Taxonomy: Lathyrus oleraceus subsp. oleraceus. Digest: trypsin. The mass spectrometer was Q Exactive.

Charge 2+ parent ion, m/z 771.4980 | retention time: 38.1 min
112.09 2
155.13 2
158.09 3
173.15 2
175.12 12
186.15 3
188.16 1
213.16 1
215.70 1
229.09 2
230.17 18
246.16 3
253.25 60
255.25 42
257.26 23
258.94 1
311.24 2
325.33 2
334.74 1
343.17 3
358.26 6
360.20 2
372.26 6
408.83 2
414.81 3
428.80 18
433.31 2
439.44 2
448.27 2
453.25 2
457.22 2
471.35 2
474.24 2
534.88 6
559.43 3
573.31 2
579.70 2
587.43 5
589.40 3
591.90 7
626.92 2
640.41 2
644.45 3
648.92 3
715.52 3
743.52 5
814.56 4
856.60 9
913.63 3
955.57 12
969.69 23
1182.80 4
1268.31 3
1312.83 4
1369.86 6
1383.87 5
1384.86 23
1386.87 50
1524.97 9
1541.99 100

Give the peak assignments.
175.12 is y1; 246.16 is y2; 360.20 is y3; 474.24 is y4; 573.31 is y5; 955.57 is y9; 587.43 is b1; 644.45 is b2; 743.52 is b3; 856.60 is b4; 969.69 is b5; 534.88 is b6^2; 1182.80 is b7; 591.90 is b7^2; 648.92 is b8^2; 158.09 is y1-17; 343.17 is y3-17; 457.22 is y4-17; 640.41 is b8-17^2; 559.43 is a1; 715.52 is a3; 1541.99 is precursor; 112.09 is imm R-17; 230.17 is whole tag

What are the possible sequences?
[TMT6plex]-K[TMT6plex]GVLIVNNAR - confident

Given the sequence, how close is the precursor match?
m/z (calc) = 771.4982; error = -0.3 ppm.